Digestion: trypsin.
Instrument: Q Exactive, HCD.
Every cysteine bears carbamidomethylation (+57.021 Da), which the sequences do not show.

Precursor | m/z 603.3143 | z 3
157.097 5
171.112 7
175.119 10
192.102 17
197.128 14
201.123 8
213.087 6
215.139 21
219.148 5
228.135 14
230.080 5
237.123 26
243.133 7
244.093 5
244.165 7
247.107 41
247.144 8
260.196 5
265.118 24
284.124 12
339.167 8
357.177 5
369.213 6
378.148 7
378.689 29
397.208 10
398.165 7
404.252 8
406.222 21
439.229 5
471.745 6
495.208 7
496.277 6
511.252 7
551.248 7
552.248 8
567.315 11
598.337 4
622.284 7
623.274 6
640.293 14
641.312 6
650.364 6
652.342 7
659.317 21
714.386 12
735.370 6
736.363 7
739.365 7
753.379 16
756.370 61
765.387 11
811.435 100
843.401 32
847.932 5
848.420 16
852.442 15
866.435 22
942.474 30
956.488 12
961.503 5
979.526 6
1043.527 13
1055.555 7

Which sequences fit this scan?
* EINPDAIVISPGPCTPK, confident, 99%

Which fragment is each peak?
215.139 -> a2; 243.133 -> b2; 244.165 -> y2; 284.124 -> int. PDA; 339.167 -> b3-H2O; 357.177 -> b3; 378.689 -> y7²⁺; 397.208 -> int. PDAI; 398.165 -> int. NPDA; 496.277 -> int. PDAIV; 551.248 -> b5-H2O; 622.284 -> b6-H2O; 640.293 -> b6; 641.312 -> y6-H2O; 659.317 -> y6; 735.370 -> b7-H2O; 753.379 -> b7; 756.370 -> y7; 843.401 -> y8; 852.442 -> b8; 956.488 -> y9; 1055.555 -> y10

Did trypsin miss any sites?
Zero.

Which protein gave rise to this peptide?
Anthranilate synthase component II (trpG, O66825), residues 42 to 58.

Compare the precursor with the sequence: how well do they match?
The error is +1.4 ppm, given a calculated m/z of 603.3135.